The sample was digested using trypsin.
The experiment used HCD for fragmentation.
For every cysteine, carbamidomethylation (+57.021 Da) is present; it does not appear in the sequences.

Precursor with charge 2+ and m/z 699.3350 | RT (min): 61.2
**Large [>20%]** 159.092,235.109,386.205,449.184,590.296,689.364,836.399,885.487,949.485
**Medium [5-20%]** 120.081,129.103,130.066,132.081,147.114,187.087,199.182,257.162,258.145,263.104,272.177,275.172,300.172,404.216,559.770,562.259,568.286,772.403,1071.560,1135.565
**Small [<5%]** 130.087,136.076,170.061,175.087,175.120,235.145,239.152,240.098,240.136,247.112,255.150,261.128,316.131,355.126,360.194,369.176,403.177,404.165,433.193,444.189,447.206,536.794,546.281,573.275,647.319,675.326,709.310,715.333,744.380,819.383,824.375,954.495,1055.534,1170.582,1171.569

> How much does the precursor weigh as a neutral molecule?
Computed: 1396.655 Da. Method: (m/z − 1.00728) × 2.

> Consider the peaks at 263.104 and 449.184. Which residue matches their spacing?
Difference 186.080, in line with tryptophan (W) (residue mass 186.079).

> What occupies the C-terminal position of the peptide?
Residue: lysine (K).

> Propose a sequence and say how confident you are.
  DFWLM[Oxidation]VWEQK, probability 99%

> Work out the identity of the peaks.
imm(W) 159.092 | a2 235.109 | y6 836.399 | y7 949.485 | y4 590.296 | b3 449.184 | y7-64 885.487 | y3-18 386.205 | y5 689.364 | y6-64 772.403 | y2-17 258.145 | b2 263.104 | y8 1135.565 | int. WL-28 272.177 | y3 404.216 | y2 275.172 | y1 147.114 | y8-64 1071.560 | imm(F) 120.081 | y8-17^2+ 559.770 | y2-18 257.162 | y8^2+ 568.286 | int. WL 300.172 | y1-18 129.103 | b5 709.310 | int. WE 316.131 | int. LM[Oxidation] 261.128 | y1-17 130.087 | int. WLM[Oxidation] 447.206 | int. WLM[Oxidation]V 546.281 | int. WEQ 444.189 | b6-64 744.380 | int. M[Oxidation]VW 433.193 | int. LM[Oxidation]V 360.194 | int. M[Oxidation]V 247.112

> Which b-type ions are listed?
b2, b3 and b5.